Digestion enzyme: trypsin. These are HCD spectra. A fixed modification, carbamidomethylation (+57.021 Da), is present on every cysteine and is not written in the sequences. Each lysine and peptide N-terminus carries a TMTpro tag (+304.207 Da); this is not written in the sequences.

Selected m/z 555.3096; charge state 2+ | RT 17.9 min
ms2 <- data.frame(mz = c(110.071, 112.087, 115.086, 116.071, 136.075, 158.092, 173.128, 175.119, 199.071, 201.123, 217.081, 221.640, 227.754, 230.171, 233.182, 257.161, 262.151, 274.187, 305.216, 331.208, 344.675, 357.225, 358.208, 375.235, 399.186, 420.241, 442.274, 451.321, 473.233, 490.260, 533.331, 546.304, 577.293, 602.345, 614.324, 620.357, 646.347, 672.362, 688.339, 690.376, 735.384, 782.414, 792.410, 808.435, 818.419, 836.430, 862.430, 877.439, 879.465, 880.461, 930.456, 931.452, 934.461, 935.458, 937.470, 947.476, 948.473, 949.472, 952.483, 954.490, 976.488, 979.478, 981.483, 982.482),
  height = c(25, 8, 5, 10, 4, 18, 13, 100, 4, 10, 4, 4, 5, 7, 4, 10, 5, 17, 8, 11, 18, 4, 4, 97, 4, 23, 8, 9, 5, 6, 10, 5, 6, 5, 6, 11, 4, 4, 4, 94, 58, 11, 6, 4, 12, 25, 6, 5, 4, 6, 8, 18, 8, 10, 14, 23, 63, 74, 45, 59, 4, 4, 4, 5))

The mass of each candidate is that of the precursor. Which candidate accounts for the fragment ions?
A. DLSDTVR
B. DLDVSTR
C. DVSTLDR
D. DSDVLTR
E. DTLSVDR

A. Compare the matched b and y ions: 10 for A, 5 for B, 3 for C, 3 for D and 3 for E.

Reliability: high
Explained peaks:
y1	175.12
y3	375.24
y6	690.38
b4	735.38
b5	836.43
b1	420.24
y1-17	158.09
y2	274.19
int. LS-28	173.13
b5-18	818.42
b3	620.36
int. LS	201.12
y2-17	257.16
intact tag	305.22
immonium R-17	112.09
y5	577.29
y4	490.26
precursor-18^2	546.30
b3-18	602.35
y4-17	473.23
y3-17	358.21
int. DT-18	199.07
int. DT	217.08
y6-18	672.36
a5	808.44
y3-18	357.23